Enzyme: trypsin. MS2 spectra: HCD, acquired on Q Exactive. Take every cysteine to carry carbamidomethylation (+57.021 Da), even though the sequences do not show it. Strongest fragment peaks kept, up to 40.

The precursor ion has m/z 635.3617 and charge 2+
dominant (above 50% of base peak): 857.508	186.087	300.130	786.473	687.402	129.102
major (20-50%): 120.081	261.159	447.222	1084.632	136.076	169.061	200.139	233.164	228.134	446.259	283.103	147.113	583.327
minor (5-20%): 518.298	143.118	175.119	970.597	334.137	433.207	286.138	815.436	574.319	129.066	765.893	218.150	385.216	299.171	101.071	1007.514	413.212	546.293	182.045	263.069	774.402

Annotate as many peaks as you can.
immonium Q (101.071), y1-H2O (129.102), y1 (147.113), b2-NH3 (169.061), b2 (186.087), y2-H2O (200.139), y2 (218.150), internal NL (228.134), b3-NH3 (283.103), internal NLA (299.171), b3 (300.130), a4 (385.216), b4 (413.212), y4 (446.259), y5 (574.319), y6 (687.402), y7 (786.473), y8 (857.508), y9 (970.597), y10 (1084.632)

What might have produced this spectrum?
GQNLAVLQVEAK (prob. 99%)

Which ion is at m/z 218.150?
The ion at m/z 218.150 is y2, corresponding to the last 2 residues (AK), charge 1+.

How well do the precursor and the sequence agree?
Theoretical m/z 635.3617; mass error 0.0 ppm.

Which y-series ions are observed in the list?
y1, y2, y4, y5, y6, y7, y8, y9 and y10.

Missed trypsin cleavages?
Missed cleavages: none.